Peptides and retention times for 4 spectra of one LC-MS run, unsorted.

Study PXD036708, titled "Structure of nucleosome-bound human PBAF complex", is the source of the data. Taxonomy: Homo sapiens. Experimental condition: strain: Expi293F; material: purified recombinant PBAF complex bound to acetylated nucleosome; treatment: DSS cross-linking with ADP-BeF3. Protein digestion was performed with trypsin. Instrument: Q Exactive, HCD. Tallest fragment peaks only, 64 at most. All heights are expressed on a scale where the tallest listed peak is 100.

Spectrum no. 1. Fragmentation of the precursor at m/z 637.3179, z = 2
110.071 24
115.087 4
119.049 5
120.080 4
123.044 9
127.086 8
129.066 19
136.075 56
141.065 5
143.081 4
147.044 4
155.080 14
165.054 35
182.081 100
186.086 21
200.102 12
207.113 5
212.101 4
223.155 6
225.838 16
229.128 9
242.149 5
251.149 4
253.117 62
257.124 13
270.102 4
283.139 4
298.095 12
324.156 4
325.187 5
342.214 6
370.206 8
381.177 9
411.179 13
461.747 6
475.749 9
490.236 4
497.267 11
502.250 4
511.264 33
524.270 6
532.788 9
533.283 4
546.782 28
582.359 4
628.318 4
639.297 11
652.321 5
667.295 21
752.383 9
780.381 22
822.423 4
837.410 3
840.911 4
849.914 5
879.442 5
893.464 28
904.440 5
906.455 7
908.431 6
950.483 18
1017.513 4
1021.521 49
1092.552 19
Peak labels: y1+ = 182.081, y2+ = 253.117, y3+ = 324.156, y4+ = 381.177, y8+ = 904.440, y9+ = 1017.513, b2+ = 129.066, b3+ = 186.086, b4+ = 257.124, b5+ = 370.206, b7+ = 667.295, b8+ = 780.381, b9+ = 893.464, b10+ = 950.483, b10++ = 475.749, b11+ = 1021.521, b11++ = 511.264, b12+ = 1092.552, b12++ = 546.782, a4+ = 229.128, a5+ = 342.214, a7+ = 639.297, a8+ = 752.383, parent-H2O++ = 628.318, int(AA-CO) = 115.087, int(AA) = 143.081, int(GAA) = 200.102, int(HI-CO) = 223.155, int(GAL) = 242.149, int(HI) = 251.149, int(C[Carbamidomethyl]H-CO) = 270.102, int(C[Carbamidomethyl]H) = 298.095, int(LC[Carbamidomethyl]H) = 411.179, imm. H = 110.071, imm. Y = 136.075
Candidate peptides:
1. AGGALC[Carbamidomethyl]HILGAAY, probability 99%
RT (min): 65.0

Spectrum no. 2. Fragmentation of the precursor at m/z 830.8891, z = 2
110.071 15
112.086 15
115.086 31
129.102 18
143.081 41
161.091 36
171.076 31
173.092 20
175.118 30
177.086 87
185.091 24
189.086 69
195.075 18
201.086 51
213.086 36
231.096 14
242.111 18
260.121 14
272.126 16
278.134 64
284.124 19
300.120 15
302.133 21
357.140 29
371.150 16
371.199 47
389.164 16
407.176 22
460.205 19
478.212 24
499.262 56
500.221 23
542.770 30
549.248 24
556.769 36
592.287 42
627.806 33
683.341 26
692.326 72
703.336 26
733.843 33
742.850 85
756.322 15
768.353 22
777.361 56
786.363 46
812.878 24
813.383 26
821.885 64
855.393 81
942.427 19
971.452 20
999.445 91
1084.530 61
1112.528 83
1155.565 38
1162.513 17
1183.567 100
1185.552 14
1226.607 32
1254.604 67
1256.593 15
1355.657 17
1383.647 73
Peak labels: y2+ = 177.086, y3+ = 278.134, y4+ = 407.176, y5+ = 478.212, y6+ = 549.248, y13+ = 1162.513, b3+ = 371.199, b4+ = 499.262, b6+ = 683.341, b8+ = 855.393, b9+ = 942.427, b10+ = 999.445, b10++ = 500.221, b11+ = 1112.528, b11++ = 556.769, b12+ = 1183.567, b12++ = 592.287, b13+ = 1254.604, b13++ = 627.806, b14+ = 1383.647, b14++ = 692.326, b15++ = 742.850, b16++ = 786.363, y3-H2O+ = 260.121, y4-H2O+ = 389.164, y5-H2O+ = 460.205, b15-H2O++ = 733.843, b16-H2O++ = 777.361, a10+ = 971.452, a11+ = 1084.530, a12+ = 1155.565, a13+ = 1226.607, a14+ = 1355.657, parent-H2O++ = 821.885, int(AA-CO) = 115.086, int(AA) = 143.081, int(TS-CO) = 161.091, int(TS-H2O) = 171.076, int(AE-CO) = 173.092, int(PS) = 185.091, int(TS) = 189.086, int(AE) = 201.086, int(ET-H2O) = 213.086, int(ET) = 231.096, int(PSG) = 242.111, int(AET-H2O) = 284.124, int(AET) = 302.133, int(PSGD) = 357.140, imm. R-NH3 = 112.086
Candidate peptides:
1. VDRQPSGDSGLAAETSA, probability 99%
RT (min): 27.3

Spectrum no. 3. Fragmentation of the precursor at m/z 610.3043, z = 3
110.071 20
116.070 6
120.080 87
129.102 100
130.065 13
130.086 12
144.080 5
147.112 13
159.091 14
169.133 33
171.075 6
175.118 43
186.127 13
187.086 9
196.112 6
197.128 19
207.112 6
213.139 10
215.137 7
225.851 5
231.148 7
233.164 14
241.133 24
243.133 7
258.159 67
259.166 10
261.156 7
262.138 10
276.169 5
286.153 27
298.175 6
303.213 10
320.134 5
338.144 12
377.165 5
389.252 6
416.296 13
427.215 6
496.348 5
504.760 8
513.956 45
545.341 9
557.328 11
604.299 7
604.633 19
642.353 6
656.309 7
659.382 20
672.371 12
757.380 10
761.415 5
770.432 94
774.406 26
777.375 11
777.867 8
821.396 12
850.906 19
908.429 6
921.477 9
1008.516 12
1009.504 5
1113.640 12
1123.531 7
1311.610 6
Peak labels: y1+ = 175.118, y2+ = 303.213, y3+ = 416.296, y4+ = 545.341, y5+ = 659.382, y6+ = 774.406, y7+ = 921.477, y8+ = 1008.516, y8++ = 504.760, y9+ = 1123.531, y11+ = 1311.610, y11++ = 656.309, y13++ = 777.375, y14++ = 850.906, b2+ = 276.169, b3+ = 389.252, b7+ = 821.396, b8+ = 908.429, y5-NH3+ = 642.353, y6-NH3+ = 757.380, b2-H2O+ = 258.159, b3-H2O++ = 186.127, parent-H2O+++ = 604.299, parent-NH3+++ = 604.633, int(LE-CO) = 215.137, int(FL-CO) = 233.164, int(LE) = 243.133, int(FL) = 261.156, imm. F = 120.080
Candidate peptides:
1. KFLESTDSFN[Deamidated]NELKR, probability 99%
RT (min): 39.2

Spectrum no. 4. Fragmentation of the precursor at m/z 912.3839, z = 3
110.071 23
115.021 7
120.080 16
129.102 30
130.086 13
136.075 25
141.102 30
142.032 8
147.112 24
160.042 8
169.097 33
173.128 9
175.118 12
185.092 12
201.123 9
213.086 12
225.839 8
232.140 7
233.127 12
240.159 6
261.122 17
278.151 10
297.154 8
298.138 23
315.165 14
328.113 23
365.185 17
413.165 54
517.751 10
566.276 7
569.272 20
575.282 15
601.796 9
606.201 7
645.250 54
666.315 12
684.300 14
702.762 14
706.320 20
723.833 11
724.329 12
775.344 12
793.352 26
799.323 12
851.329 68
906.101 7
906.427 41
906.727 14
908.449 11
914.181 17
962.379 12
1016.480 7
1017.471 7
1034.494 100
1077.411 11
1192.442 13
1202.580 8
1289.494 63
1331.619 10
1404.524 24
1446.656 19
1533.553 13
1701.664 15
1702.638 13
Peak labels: y1+ = 147.112, y2+ = 278.151, y3+ = 365.185, y5+ = 569.272, y6+ = 684.300, y7+ = 799.323, y8+ = 962.379, y9+ = 1077.411, y10+ = 1192.442, y11+ = 1289.494, y11++ = 645.250, y12+ = 1404.524, y12++ = 702.762, y13+ = 1533.553, y15+ = 1701.664, y15++ = 851.329, b3+ = 315.165, b5+ = 575.282, b6+ = 706.320, b7+ = 793.352, b8+ = 906.427, b9+ = 1034.494, b9++ = 517.751, b10++ = 566.276, b11+ = 1202.580, b11++ = 601.796, b12+ = 1331.619, b12++ = 666.315, b13+ = 1446.656, b13++ = 723.833, y1-H2O+ = 129.102, y1-NH3+ = 130.086, y2-NH3+ = 261.122, b2-NH3+ = 169.097, b3-H2O+ = 297.154, b3-NH3+ = 298.138, b7-H2O+ = 775.344, b9-H2O+ = 1016.480, b9-NH3+ = 1017.471, int(SI-CO) = 173.128, int(DP-CO) = 185.092, int(SI) = 201.123, int(DP) = 213.086, int(DPD) = 328.113, int(PAED) = 413.165, int(PDDYD) = 606.201, imm. F = 120.080, imm. Y = 136.075, b13++ isotope = 724.329
Candidate peptides:
1. KGEPYMSIQPAEDPDDYDDGFSMK, probability 99%
RT (min): 70.9